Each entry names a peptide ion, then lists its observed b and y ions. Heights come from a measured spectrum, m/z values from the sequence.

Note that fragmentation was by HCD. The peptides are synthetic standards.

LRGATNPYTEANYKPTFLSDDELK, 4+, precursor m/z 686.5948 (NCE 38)
147.113	19 y1+
260.197	19 y2+
270.192	2 b2+
307.174	3 b6++
355.701	8 b7++
389.239	5 y3+
398.251	2 b4+
487.756	2 b9++
499.299	11 b5+
504.266	14 y4+
552.278	2 b10++
582.793	2 y10++
613.342	100 b6+
619.293	8 y5+
646.840	2 y11++
706.325	26 y6+
785.393	1 y13++
819.409	13 y7+
820.912	2 y14++
873.458	4 b8+
877.429	1 y23+++
885.433	5 y15++
889.447	2 b16++
935.957	3 y16++
966.478	8 y8+
974.505	3 b9+
1067.526	5 y9+
1103.548	1 b10+
1164.578	30 y10+
1292.673	3 y11+
1451.691	1 b13+

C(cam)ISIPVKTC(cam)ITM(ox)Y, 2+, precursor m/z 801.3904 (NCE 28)
182.081	1 y1+
274.122	68 b2+
329.117	20 y2+
361.154	65 b3+
430.164	16 y3+
474.238	6 b4+
564.775	4 y9++
670.359	2 b6+
703.279	4 y5+
804.327	4 y6+
899.502	5 b8+
932.422	11 y7+
1031.490	3 y8+
1059.533	4 b9+
1128.543	100 y9+
1241.627	4 y10+
1273.664	2 b11+
1328.659	18 y11+

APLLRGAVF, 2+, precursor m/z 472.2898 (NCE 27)
166.086	57 y1+
169.097	19 b2+
265.155	10 y2+
282.181	5 b3+
304.698	6 b6++
331.703	1 y6++
340.216	14 b7++
388.245	1 y7++
389.750	15 b8++
393.213	1 y4+
395.265	1 b4+
436.771	100 y8++
549.314	8 y5+
551.366	3 b5+
608.388	6 b6+
662.398	26 y6+
679.425	24 b7+
775.482	42 y7+
778.493	39 b8+
872.535	9 y8+

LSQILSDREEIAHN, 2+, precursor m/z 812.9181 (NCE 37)
133.061	6 y1+
201.123	12 b2+
270.120	100 y2+
329.182	51 b3+
341.157	31 y3+
442.266	20 b4+
454.241	8 y4+
521.780	2 b9++
555.350	4 b5+
586.301	4 b10++
592.289	2 y10++
648.831	3 y11++
712.860	2 y12++
756.376	6 y13++
868.427	13 y7+
913.510	7 b8+
983.454	7 y8+
1042.553	6 b9+
1070.486	31 y9+
1171.595	80 b10+
1183.570	34 y10+
1284.679	29 b11+
1296.654	15 y11+
1355.717	64 b12+
1424.713	3 y12+
1511.745	4 y13+

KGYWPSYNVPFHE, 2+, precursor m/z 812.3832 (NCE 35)
148.060	1 y1+
186.124	7 b2+
285.119	100 y2+
349.187	17 b3+
432.188	14 y3+
498.732	2 b8++
529.241	95 y4+
535.266	31 b4+
545.254	5 y9++
548.267	1 b9++
628.309	10 y5+
632.319	2 b5+
638.293	2 y10++
719.351	5 b6+
738.857	2 b12++
742.352	4 y6+
882.414	5 b7+
905.415	4 y7+
992.447	5 y8+
996.457	12 b8+
1089.500	32 y9+
1095.526	17 b9+
1192.579	1 b10+
1275.579	4 y10+
1339.647	8 b11+
1495.664	1 y12+